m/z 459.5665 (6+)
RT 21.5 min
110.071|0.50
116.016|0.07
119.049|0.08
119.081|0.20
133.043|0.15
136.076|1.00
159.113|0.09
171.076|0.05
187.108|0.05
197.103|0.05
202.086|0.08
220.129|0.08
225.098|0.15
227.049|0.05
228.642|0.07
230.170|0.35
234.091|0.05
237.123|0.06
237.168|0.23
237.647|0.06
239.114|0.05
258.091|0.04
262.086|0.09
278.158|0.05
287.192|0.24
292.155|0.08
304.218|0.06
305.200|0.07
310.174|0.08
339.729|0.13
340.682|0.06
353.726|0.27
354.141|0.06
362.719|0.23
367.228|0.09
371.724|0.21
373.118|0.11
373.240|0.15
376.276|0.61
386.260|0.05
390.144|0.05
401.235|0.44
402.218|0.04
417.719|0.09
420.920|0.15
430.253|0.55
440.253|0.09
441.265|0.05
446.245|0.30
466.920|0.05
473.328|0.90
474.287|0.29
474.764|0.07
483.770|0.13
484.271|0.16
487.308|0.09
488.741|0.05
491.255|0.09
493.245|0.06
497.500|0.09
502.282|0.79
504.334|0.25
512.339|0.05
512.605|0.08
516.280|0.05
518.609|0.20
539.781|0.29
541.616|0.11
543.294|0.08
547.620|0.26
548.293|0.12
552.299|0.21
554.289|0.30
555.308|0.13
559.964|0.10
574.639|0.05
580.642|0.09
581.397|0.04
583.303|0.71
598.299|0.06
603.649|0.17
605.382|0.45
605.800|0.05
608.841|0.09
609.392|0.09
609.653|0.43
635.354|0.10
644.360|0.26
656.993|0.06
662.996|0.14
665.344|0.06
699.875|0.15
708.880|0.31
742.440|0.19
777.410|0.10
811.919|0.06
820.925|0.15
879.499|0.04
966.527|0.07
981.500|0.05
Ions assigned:
110.071 → imm(H)
133.043 → imm(C(cam))
136.076 → imm(Y)
159.113 → int. SV-CO
187.108 → int. SV
197.103 → int. SH-CO
225.098 → int. SH
230.170 → intact tag
234.091 → int. TC(cam)-CO
239.114 → int. HT
262.086 → int. TC(cam)
287.192 → b1
354.141 → int. SHE
362.719 → y4-H2O(2+)
371.724 → y4(2+)
373.240 → a2
376.276 → y1
401.235 → b2
440.253 → y5(2+)
474.287 → a3
474.764 → y6-H2O(2+)
483.770 → y6(2+)
484.271 → b3-H2O
487.308 → y2-NH3
502.282 → b3
504.334 → y2
518.609 → y11(3+)
543.294 → y7-H2O(2+)
547.620 → y12(3+)
552.299 → y7(2+)
580.642 → y13(3+)
605.382 → y3
608.841 → y8(2+)
609.653 → y14(3+)
635.354 → y9-H2O(2+)
644.360 → y9(2+)
662.996 → y15(3+)
665.344 → b4
699.875 → y10-H2O(2+)
708.880 → y10(2+)
742.440 → y4
777.410 → y11(2+)
811.919 → y12-H2O(2+)
820.925 → y12(2+)
879.499 → y5
966.527 → y6
Best hit: (tmt)-GNTYTC(cam)SVSHEALHSHHTQK(tmt)
Reliability: almost certain
Alternatives: none close
Modified residues: a TMT 6/10/11-plex tag on the N-terminus, carbamidomethylation on C6 and a TMT 6/10/11-plex tag on K20
Explained intensity: 58%
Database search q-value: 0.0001
Observed mass: 2751.355 Da

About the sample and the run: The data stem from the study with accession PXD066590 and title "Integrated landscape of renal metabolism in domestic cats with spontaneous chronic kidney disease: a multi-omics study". The sample is from Felis catus. Experimental condition: material: kidney medulla. Enzyme used for proteolysis: trypsin. Instrument used: Orbitrap Fusion Lumos.